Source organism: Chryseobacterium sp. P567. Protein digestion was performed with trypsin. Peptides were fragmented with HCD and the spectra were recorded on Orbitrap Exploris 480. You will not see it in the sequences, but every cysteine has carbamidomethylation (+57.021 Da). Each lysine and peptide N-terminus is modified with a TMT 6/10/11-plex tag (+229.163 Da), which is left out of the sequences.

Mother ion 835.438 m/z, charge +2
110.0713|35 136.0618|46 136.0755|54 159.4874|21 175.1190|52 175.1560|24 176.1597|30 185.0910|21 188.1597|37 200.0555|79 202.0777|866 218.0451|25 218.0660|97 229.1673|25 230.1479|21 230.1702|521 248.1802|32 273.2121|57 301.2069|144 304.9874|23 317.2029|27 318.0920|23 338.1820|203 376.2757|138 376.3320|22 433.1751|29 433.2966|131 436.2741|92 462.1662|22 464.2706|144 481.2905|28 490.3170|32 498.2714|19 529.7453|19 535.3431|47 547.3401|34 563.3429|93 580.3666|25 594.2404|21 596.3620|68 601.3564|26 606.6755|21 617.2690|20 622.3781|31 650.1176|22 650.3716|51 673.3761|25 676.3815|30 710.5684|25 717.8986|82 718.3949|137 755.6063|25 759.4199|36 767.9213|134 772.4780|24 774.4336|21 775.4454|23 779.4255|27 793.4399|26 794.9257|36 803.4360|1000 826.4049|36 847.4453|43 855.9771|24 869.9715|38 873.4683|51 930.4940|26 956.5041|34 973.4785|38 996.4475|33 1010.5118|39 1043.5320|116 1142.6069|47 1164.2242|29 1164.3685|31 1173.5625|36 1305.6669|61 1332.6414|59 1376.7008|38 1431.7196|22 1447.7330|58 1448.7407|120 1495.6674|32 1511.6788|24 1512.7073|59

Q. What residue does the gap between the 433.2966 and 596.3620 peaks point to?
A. Delta = 163.0654; match: tyrosine (Y) (residue mass 163.0633).

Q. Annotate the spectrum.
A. y1 +K = 376.2757, y2 +G = 433.2966, y3 +Y = 596.3620, y4 +Y = 759.4199, y5 +N = 873.4683, b1 +A = 301.2069, b2 +Y = 464.2706, b3 +V = 563.3429, b4 +S = 650.3716, y6-CH4SO = 956.5041, y7-CH4SO = 1043.5320, y8-CH4SO = 1142.6069, y9-CH4SO = 1305.6669, b6-CH4SO = 847.4453, b7-CH4SO = 1010.5118, a1 = 273.2121, a2 = 436.2741, a3 = 535.3431, a4 = 622.3781, parent-CH4SO++ = 803.4360, imm Y = 136.0755, whole tag = 230.1702

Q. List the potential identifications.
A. AYVSM(+15.99)NYYGK [secure]